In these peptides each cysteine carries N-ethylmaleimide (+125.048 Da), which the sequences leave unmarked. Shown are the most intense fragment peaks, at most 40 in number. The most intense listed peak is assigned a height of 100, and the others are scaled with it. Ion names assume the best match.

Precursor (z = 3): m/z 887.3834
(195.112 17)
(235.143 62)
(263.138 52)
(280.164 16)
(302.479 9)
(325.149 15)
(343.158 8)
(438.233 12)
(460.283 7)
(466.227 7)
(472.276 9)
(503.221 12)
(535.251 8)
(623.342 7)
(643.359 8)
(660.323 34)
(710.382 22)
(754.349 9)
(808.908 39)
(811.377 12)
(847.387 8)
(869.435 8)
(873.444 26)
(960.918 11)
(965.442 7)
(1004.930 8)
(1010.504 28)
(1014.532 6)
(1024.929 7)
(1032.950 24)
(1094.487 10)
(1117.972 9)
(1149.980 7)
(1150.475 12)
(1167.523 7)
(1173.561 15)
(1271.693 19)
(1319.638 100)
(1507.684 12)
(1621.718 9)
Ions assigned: 460.283: y4, 623.342: y5 +Y, 710.382: y6 +S, 873.444: y7 +Y, 1010.504: y8 +H, 1173.561: y9 +Y, 1507.684: y13, 754.349: y13^2, 1621.718: y14 +N, 811.377: y14^2, 960.918: y16^2 +CA, 1032.950: y18^2 +GS, 1149.980: y20^2 +SM[+15.9949], 263.138: b2 +YV, 1117.972: y20-CH4SO^2, 235.143: a2, 1150.475: y20^2 13C
Call: YVVSM[+15.9949]GSCANGGGYYHYSYSVVR [good, 90%]
Modified residues: oxidation on M5
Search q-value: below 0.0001
From protein: NADH dehydrogenase [ubiquinone] iron-sulfur protein 7, mitochondrial (Ndufs7, F7ELE5)
Location: 204-226
Taxon: Rattus norvegicus
Precursor neutral mass: 2659.128 Da
Stretches of unproven order: Y1-V2, S4-M5, G6-S7, C8-A9, G11-Y14, S20-R23
Likely co-fragmented peptide: SAPSIPKENFSCLTR (2+, m/z 887.94): 343.158: b4, 965.442: y7, 1094.487: y8, 1319.638: y10

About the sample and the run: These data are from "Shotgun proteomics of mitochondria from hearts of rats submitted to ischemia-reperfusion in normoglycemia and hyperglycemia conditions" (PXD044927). The sample derives from Rattus norvegicus. The sample: material: cardiac mitochondria; treatment: ex vivo ischemia-reperfusion; medium: hyperglycemic Krebs-Henseleit buffer. Protein digestion was performed with trypsin. The instrument used was Q Exactive HF.